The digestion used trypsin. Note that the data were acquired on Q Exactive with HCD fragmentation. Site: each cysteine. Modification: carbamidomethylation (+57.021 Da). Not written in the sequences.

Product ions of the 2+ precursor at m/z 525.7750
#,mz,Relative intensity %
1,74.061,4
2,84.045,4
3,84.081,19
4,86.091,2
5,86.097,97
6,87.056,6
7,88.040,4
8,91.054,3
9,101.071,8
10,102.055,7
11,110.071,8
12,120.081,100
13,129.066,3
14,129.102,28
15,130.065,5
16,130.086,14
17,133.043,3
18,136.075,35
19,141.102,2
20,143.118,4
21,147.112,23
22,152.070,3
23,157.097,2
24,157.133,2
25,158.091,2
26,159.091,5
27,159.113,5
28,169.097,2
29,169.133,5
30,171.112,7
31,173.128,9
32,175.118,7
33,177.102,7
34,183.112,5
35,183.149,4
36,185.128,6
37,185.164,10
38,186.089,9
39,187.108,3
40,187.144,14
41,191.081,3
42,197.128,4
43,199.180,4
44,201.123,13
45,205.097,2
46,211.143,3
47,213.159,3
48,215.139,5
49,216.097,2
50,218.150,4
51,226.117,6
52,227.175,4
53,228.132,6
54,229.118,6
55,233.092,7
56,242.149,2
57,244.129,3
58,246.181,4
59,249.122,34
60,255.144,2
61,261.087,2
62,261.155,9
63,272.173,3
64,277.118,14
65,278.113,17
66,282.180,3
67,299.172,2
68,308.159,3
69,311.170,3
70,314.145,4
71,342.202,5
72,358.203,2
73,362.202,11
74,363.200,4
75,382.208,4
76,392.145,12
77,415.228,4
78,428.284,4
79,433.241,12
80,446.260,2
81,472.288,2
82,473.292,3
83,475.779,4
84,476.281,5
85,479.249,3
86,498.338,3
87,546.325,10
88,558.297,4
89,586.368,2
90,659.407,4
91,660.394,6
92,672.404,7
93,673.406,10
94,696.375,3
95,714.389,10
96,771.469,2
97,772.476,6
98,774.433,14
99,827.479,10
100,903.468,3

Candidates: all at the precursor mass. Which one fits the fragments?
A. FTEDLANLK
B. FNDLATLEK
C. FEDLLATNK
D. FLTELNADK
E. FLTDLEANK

C, that is, FEDLLATNK.

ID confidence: 99%
Peak assignments: y(1) 147.112, y(2) 261.155, y(3) 362.202, y(4) 433.241, y(5) 546.325, y(6) 659.407, y(7) 774.433, y(8) 903.468, b(2) 277.118, b(3) 392.145, y(1)-18 129.102, y(1)-17 130.086, y(2)-17 244.129, y(4)-18 415.228, a(2) 249.122, internal LA-28 157.133, internal LA 185.128, internal LL-28 199.180, internal DL-28 201.123, internal TN 216.097, internal LL 227.175, internal DL 229.118, internal DLL 342.202, imm. T 74.061, imm. E-18 84.045, imm. K-17 84.081, imm. L/I 86.097, imm. N 87.056, imm. D 88.040, imm. E 102.055, imm. F 120.081